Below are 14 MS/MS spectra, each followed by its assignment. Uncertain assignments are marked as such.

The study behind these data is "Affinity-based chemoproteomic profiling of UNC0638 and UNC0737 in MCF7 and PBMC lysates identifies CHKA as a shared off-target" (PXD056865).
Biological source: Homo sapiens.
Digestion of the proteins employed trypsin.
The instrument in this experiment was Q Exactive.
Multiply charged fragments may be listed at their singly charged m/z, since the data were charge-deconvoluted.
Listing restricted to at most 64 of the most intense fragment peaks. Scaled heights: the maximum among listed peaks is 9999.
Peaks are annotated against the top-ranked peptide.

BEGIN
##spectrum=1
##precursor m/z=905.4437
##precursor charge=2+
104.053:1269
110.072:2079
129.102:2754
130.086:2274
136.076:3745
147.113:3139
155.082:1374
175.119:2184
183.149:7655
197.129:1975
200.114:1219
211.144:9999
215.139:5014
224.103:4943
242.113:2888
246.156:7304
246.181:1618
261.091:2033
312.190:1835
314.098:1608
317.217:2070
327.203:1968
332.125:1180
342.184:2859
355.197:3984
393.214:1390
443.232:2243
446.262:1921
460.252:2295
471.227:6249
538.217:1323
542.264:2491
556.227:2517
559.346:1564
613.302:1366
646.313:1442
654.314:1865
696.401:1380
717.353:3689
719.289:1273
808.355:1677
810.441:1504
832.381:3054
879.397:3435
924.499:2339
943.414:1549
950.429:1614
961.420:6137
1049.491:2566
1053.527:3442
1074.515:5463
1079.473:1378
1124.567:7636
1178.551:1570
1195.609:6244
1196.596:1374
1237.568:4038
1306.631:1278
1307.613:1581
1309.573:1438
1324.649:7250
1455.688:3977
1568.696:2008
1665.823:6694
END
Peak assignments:
* 147.113 = y(1)+ +K
* 246.181 = y(2)+ +V
* 317.217 = y(3)+ +A
* 446.262 = y(4)+ +E
* 559.346 = y(5)+ +L
* 696.401 = y(6)+ +H
* 810.441 = y(7)+ +N
* 924.499 = y(8)+ +N
* 1053.527 = y(9)+ +E
* 1124.567 = y(10)+ +A
* 1195.609 = y(11)+ +A
* 1324.649 = y(12)+ +E
* 1455.688 = y(13)+ +M
* 1665.823 = y(15)+ +PL
* 242.113 = b(2)+ +(carb)-TP
* 355.197 = b(3)+ +L
* 832.381 = b(15)++
* 129.102 = y(1)-H2O+
* 130.086 = y(1)-NH3+
* 1306.631 = y(12)-H2O+
* 1307.613 = y(12)-NH3+
* 654.314 = y(12)-NH3++
* 224.103 = b(2)-H2O+
* 327.203 = a(3)+
* 183.149 = int. PL-CO
* 211.144 = int. PL
* 261.091 = int. ME
* 332.125 = int. MEA
* 342.184 = int. PLM
* 471.227 = int. PLME
* 542.264 = int. PLMEA
* 613.302 = int. PLMEAA
* 104.053 = immonium M
* 110.072 = immonium H
Best hit: (carb)-TPLMEAAENNHLEAVK (fairly high, 90%)

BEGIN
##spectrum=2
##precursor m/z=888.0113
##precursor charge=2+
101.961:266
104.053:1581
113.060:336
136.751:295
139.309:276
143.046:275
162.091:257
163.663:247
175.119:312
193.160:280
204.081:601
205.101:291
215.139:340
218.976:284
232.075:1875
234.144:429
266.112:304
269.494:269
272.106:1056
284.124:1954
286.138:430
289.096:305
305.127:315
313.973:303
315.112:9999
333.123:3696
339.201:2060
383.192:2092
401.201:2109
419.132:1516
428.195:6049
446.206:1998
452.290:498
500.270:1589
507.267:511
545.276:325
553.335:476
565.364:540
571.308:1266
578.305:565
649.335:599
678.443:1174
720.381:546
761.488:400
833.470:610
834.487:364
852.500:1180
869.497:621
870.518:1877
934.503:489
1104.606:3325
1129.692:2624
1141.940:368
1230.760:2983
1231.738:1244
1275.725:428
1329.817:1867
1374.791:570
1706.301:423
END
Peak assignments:
* 234.144 = y(2)+ +SK
* 1129.692 = y(10)+
* 1230.760 = y(11)+ +T
* 1329.817 = y(12)+ +V
* 232.075 = b(2)+ +(carb)-GM
* 333.123 = b(3)+ +T
* 446.206 = b(4)+ +L
* 545.276 = b(5)+ +V
* 315.112 = b(3)-H2O+
* 428.195 = b(4)-H2O+
* 204.081 = a(2)+
* 305.127 = a(3)+
* 215.139 = int. TL
* 339.201 = int. PLQ
* 104.053 = immonium M
Best hit: (carb)-GMTLVTPLQLLLFASK (low, 40%); alternatively other (low, 60%)

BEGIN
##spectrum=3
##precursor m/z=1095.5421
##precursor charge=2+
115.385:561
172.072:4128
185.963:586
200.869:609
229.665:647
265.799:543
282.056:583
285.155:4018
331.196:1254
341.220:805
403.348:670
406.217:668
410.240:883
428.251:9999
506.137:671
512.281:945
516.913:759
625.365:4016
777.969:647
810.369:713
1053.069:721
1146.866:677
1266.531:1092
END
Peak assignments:
* 331.196 = y(3)+ +PSK
* 428.251 = y(4)+ +P
* 172.072 = b(1)+ +(carb)-Q
* 285.155 = b(2)+ +L
* 512.281 = b(4)+ +LN
* 625.365 = b(5)+ +L
* 410.240 = y(4)-H2O+
* 341.220 = int. LLN
Best hit: (carb)-QLLNLWISDTMSSTEPPSK (low, 40%); alternatively other (low, 60%)

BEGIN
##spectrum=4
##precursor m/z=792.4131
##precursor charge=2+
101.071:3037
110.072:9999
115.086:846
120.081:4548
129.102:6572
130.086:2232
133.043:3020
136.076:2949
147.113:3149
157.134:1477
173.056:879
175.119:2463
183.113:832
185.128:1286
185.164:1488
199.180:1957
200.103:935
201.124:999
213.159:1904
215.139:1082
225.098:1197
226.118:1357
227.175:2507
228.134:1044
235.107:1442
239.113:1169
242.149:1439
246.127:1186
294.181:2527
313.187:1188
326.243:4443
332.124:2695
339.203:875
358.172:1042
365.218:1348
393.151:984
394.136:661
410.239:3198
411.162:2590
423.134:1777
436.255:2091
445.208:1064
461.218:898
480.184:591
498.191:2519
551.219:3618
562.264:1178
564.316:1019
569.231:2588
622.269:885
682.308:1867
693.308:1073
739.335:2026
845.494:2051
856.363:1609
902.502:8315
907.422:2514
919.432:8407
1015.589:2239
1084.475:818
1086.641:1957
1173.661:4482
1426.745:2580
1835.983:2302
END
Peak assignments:
* 147.113 = y(1)+ +K
* 294.181 = y(2)+ +F
* 365.218 = y(3)+ +A
* 436.255 = y(4)+ +A
* 564.316 = y(5)+ +Q
* 845.494 = y(8)+ +PAL
* 902.502 = y(9)+ +G
* 1015.589 = y(10)+ +L
* 1086.641 = y(11)+ +A
* 1173.661 = y(12)+ +S
* 173.056 = b(1)+ +(carb)-E
* 411.162 = b(3)+ +TH
* 498.191 = b(4)+ +S
* 569.231 = b(5)+ +A
* 682.308 = b(6)+ +L
* 739.335 = b(7)+ +G
* 907.422 = b(9)+ +PA
* 129.102 = y(1)-H2O+
* 130.086 = y(1)-NH3+
* 393.151 = b(3)-H2O+
* 480.184 = b(4)-H2O+
* 551.219 = b(5)-H2O+
* 445.208 = b(9)-H2O++
* 157.134 = int. AL-CO
* 185.128 = int. AL
* 200.103 = int. QA
* 225.098 = int. HS
* 226.118 = int. GPA
* 239.113 = int. TH
* 242.149 = int. LQ
* 313.187 = int. ALQ
* 339.203 = int. ALGP
* 410.239 = int. PALQ
* 101.071 = immonium Q
* 110.072 = immonium H
* 120.081 = immonium F
Best hit: (carb)-ETHSALGPALQAAFK (fairly high, 90%)

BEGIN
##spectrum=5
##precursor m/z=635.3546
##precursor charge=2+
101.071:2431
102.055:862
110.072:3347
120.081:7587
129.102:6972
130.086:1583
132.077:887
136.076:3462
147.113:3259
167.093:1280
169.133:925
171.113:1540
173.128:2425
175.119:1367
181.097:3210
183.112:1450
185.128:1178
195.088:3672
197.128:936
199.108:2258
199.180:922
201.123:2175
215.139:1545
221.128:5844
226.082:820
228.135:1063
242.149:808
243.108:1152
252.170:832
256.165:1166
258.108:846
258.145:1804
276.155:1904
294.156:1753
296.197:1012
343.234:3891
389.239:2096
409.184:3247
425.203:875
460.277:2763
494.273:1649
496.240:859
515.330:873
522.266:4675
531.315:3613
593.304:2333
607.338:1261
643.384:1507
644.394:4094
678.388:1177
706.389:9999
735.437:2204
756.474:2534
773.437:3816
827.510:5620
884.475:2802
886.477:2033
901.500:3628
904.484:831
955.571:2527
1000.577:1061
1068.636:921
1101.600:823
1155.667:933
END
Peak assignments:
* 147.113 = y(1)+ +K
* 276.155 = y(2)+ +E
* 389.239 = y(3)+ +L
* 460.277 = y(4)+ +A
* 531.315 = y(5)+ +A
* 644.394 = y(6)+ +L
* 773.437 = y(7)+ +E
* 901.500 = y(8)+ +Q
* 1000.577 = y(9)+ +V
* 1101.600 = y(10)+ +T
* 129.102 = y(1)-H2O+
* 130.086 = y(1)-NH3+
* 258.145 = y(2)-H2O+
* 884.475 = y(8)-NH3+
* 242.149 = a(3)+
* 256.165 = int. LAA
* 101.071 = immonium Q
* 102.055 = immonium E
Best hit: APTVQELAALEK (high, 99%)

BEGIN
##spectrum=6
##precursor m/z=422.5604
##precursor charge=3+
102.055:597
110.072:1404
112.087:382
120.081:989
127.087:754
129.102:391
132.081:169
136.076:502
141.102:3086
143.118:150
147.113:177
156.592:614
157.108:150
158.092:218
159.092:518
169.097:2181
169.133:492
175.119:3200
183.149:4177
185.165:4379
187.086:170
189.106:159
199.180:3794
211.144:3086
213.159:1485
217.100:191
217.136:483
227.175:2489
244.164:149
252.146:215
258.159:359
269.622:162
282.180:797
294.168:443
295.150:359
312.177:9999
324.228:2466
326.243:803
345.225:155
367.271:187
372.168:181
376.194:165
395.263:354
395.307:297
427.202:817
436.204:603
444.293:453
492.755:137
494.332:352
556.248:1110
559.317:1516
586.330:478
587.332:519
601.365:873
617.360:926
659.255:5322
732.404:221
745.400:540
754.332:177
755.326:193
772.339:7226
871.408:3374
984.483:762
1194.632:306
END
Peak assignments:
* 175.119 = y(1)+ +R
* 312.177 = y(2)+ +H
* 156.592 = y(2)++
* 427.202 = y(3)+ +D
* 556.248 = y(4)+ +E
* 659.255 = y(5)+ +C
* 772.339 = y(6)+ +L
* 871.408 = y(7)+ +V
* 436.204 = y(7)++
* 984.483 = y(8)+ +L
* 1194.632 = y(10)+ +PL
* 169.097 = b(2)+ +AP
* 282.180 = b(3)+ +L
* 395.263 = b(4)+ +L
* 494.332 = b(5)+ +V
* 157.108 = y(1)-H2O+
* 158.092 = y(1)-NH3+
* 294.168 = y(2)-H2O+
* 295.150 = y(2)-NH3+
* 269.622 = y(4)-H2O++
* 754.332 = y(6)-H2O+
* 141.102 = a(2)+
* 367.271 = a(4)+
* 183.149 = int. PL-CO
* 185.165 = int. LV-CO
* 189.106 = int. LC-CO
* 199.180 = int. LL-CO
* 211.144 = int. PL
* 213.159 = int. LV
* 217.100 = int. LC
* 227.175 = int. LL
* 324.228 = int. PLL
* 326.243 = int. LLV
* 102.055 = immonium E
* 110.072 = immonium H
* 112.087 = immonium R-NH3
Best hit: APLLVLCEDHR (high, 99%)

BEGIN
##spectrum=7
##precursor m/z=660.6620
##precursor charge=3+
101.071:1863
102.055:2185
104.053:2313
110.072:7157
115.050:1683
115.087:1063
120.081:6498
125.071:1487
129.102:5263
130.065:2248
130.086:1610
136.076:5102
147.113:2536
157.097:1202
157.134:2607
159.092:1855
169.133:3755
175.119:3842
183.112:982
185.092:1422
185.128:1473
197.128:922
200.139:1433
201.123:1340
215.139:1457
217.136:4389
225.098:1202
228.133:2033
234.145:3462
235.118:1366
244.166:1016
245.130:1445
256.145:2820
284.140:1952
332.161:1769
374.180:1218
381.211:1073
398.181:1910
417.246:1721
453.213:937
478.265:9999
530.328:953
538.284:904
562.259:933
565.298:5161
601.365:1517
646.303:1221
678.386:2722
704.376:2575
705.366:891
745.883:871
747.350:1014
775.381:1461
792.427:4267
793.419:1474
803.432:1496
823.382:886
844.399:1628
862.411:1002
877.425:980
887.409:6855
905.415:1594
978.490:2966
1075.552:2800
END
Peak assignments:
* 147.113 = y(1)+ +K
* 234.145 = y(2)+ +S
* 381.211 = y(3)+ +F
* 478.265 = y(4)+ +P
* 565.298 = y(5)+ +S
* 678.386 = y(6)+ +L
* 792.427 = y(7)+ +N
* 978.490 = y(8)+ +W
* 1075.552 = y(9)+ +P
* 538.284 = y(9)++
* 115.050 = b(1)+ +(carb)-A
* 228.133 = b(2)+ +L
* 646.303 = b(6)+
* 747.350 = b(7)+ +T
* 374.180 = b(7)++
* 905.415 = b(9)+ +AS
* 453.213 = b(9)++
* 129.102 = y(1)-H2O+
* 130.086 = y(1)-NH3+
* 887.409 = b(9)-H2O+
* 200.139 = a(2)+
* 877.425 = a(9)+
* 157.097 = int. SP-CO
* 183.112 = int. LS-H2O
* 185.092 = int. SP
* 201.123 = int. LS
* 225.098 = int. SH
* 245.130 = int. PF
* 256.145 = int. PW-CO
* 284.140 = int. PW
* 332.161 = int. SPF
* 398.181 = int. PWN
* 110.072 = immonium H
* 120.081 = immonium F
* 159.092 = immonium W
Best hit: (carb)-ALGSHHTASPWNLSPFSK (fairly high, 85%); alternatively other (very low, 15%)

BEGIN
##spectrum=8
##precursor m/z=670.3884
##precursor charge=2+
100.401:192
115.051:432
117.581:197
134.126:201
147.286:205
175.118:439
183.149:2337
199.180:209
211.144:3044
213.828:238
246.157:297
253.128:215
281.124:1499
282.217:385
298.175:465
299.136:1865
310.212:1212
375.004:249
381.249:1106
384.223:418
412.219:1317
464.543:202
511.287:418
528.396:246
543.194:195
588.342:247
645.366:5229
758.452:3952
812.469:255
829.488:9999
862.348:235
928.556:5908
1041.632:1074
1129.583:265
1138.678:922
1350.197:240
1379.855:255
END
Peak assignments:
* 175.118 = y(1)+ +R
* 246.157 = y(2)+ +A
* 588.342 = y(5)+ +QTL
* 645.366 = y(6)+ +G
* 758.452 = y(7)+ +I
* 829.488 = y(8)+ +A
* 928.556 = y(9)+ +V
* 1041.632 = y(10)+ +L
* 115.051 = b(1)+ +(carb)-A
* 299.136 = b(3)+ +SP
* 412.219 = b(4)+ +L
* 511.287 = b(5)+ +V
* 812.469 = y(8)-NH3+
* 281.124 = b(3)-H2O+
* 384.223 = a(4)+
* 183.149 = int. PL-CO
* 211.144 = int. PL
* 298.175 = int. SPL
* 310.212 = int. PLV
* 381.249 = int. PLVA
Best hit: (carb)-ASPLVAIGQTLAR (fairly high, 90%)

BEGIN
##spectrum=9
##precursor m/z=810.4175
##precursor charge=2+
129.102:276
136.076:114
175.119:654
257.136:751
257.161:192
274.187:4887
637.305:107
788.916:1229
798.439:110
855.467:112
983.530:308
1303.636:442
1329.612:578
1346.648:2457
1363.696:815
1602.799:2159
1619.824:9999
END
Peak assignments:
* 175.119 = y(1)+ +R
* 274.187 = y(2)+ +V
* 798.439 = y(8)+
* 855.467 = y(9)+ +G
* 983.530 = y(11)+ +GA
* 1363.696 = y(15)+
* 257.136 = b(2)+ +(carb)-GR
* 637.305 = b(6)+
* 1346.648 = b(15)+
* 257.161 = y(2)-NH3+
* 1329.612 = b(15)-NH3+
* 1619.824 = prec+
Best hit: (carb)-GRPGPEGAGPAAGLDVR (low, 40%); alternatively other (low, 60%)

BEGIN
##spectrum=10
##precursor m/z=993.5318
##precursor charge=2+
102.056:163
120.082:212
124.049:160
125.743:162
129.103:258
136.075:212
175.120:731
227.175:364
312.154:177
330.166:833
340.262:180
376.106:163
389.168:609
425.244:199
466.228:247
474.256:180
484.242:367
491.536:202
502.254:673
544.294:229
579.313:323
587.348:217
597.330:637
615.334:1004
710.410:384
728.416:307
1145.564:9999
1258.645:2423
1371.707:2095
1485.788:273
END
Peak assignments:
* 175.120 = y(1)+ +R
* 1145.564 = y(11)+
* 1258.645 = y(12)+ +L
* 1371.707 = y(13)+ +L
* 389.168 = b(4)+
* 502.254 = b(5)+ +L
* 615.334 = b(6)+ +I
* 728.416 = b(7)+ +L
* 466.228 = y(9)-H2O++
* 484.242 = b(5)-H2O+
* 597.330 = b(6)-H2O+
* 710.410 = b(7)-H2O+
* 474.256 = a(5)+
* 227.175 = int. LI
* 312.154 = int. SEL-H2O
* 330.166 = int. SEL
* 340.262 = int. LIL
* 102.056 = immonium E
Best hit: ATSELILLPVTGLECVGDR (fairly high, 90%)

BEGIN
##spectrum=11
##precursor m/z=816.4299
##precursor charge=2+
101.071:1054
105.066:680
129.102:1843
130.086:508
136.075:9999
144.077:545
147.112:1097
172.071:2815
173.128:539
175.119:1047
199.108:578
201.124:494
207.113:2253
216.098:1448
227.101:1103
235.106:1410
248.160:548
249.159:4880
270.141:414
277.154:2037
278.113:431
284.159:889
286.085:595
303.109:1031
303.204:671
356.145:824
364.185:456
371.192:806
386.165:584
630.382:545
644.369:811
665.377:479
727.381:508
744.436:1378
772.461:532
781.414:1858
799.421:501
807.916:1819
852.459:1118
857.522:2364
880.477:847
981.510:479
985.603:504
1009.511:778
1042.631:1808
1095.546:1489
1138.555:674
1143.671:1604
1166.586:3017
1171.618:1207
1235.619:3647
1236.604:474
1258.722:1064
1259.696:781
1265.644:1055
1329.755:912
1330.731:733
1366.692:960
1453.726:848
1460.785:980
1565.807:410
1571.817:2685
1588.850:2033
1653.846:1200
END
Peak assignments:
* 175.119 = y(1)+ +R
* 630.382 = y(5)+
* 744.436 = y(6)+ +N
* 857.522 = y(7)+ +L
* 985.603 = y(8)+ +K
* 1042.631 = y(9)+ +G
* 1143.671 = y(10)+ +T
* 1258.722 = y(11)+ +D
* 1329.755 = y(12)+ +A
* 665.377 = y(12)++
* 1460.785 = y(13)+ +M
* 172.071 = b(1)+ +(carb)-Q
* 303.109 = b(2)+ +M
* 286.085 = b(2)-NH3+
* 356.145 = b(3)-H2O+
* 144.077 = a(1)+
* 807.916 = prec-NH3++
* 101.071 = immonium Q
Best hit: (carb)-QMADTGKLNTLLQR (fairly high, 85%); alternatively other (very low, 15%)

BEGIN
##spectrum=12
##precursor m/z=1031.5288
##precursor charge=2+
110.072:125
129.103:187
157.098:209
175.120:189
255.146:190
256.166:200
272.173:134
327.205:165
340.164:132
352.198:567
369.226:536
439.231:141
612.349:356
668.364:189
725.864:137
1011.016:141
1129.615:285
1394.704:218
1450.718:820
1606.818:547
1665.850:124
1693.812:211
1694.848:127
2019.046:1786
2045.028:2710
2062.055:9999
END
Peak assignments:
* 175.120 = y(1)+ +R
* 272.173 = y(2)+ +P
* 369.226 = y(3)+ +P
* 668.364 = y(6)+ +PMA
* 1450.718 = y(15)+
* 725.864 = y(15)++
* 1606.818 = y(16)+ +R
* 157.098 = b(1)+ +(carb)-I
* 256.166 = b(2)+ +V
* 327.205 = b(3)+ +A
* 612.349 = b(5)+ +ER
* 1394.704 = b(14)+
* 255.146 = y(2)-NH3+
* 352.198 = y(3)-NH3+
* 129.103 = a(1)+
* 2062.055 = prec+
Best hit: (carb)-IVAERPGTNSTGPAPMAPPR (low, 40%); alternatively other (low, 60%)

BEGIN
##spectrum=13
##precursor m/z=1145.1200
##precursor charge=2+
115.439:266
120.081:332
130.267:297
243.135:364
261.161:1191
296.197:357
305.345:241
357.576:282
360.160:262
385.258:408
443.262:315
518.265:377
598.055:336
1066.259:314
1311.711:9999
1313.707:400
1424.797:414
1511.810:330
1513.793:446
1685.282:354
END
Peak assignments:
* 385.258 = y(3)+ +PLR
* 1311.711 = y(12)+
* 1424.797 = y(13)+ +I
* 261.161 = b(2)+ +LF
* 243.135 = int. LE
* 518.265 = int. FLEQ
* 120.081 = immonium F
Best hit: LFLEQFSIPTCVLNGELPLR (fairly high, 90%)

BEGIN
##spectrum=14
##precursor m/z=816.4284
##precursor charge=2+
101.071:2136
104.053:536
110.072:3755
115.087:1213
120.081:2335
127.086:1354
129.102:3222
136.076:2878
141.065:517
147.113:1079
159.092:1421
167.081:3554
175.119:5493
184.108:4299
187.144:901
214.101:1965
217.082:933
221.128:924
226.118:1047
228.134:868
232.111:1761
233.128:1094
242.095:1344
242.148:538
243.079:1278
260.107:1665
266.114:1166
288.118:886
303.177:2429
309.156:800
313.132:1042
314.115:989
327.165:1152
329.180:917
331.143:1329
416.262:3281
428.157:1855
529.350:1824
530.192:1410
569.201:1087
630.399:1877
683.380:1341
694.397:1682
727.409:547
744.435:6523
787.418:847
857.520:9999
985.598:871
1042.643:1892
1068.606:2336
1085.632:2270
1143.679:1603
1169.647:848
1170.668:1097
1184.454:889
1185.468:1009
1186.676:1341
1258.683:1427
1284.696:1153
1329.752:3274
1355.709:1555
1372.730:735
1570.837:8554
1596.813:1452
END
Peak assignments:
* 175.119 = y(1)+ +R
* 303.177 = y(2)+ +Q
* 416.262 = y(3)+ +L
* 529.350 = y(4)+ +L
* 630.399 = y(5)+ +T
* 744.435 = y(6)+ +N
* 857.520 = y(7)+ +L
* 1085.632 = y(9)+ +GK(carb)
* 1186.676 = y(10)+ +T
* 1372.730 = y(12)+ +AD
* 260.107 = b(2)+ +QM
* 331.143 = b(3)+ +A
* 727.409 = y(6)-NH3+
* 1068.606 = y(9)-NH3+
* 1169.647 = y(10)-NH3+
* 1284.696 = y(11)-NH3+
* 1355.709 = y(12)-NH3+
* 242.095 = b(2)-H2O+
* 243.079 = b(2)-NH3+
* 313.132 = b(3)-H2O+
* 314.115 = b(3)-NH3+
* 428.157 = b(4)-H2O+
* 530.192 = b(5)-NH3+
* 101.071 = a(1)+
* 232.111 = a(2)+
* 217.082 = int. DT
* 228.134 = int. LN
* 242.148 = int. LQ
* 288.118 = int. ADT
* 329.180 = int. LNT
* 104.053 = immonium M
Best hit: QMADTGK(carb)LNTLLQR (fairly high, 90%)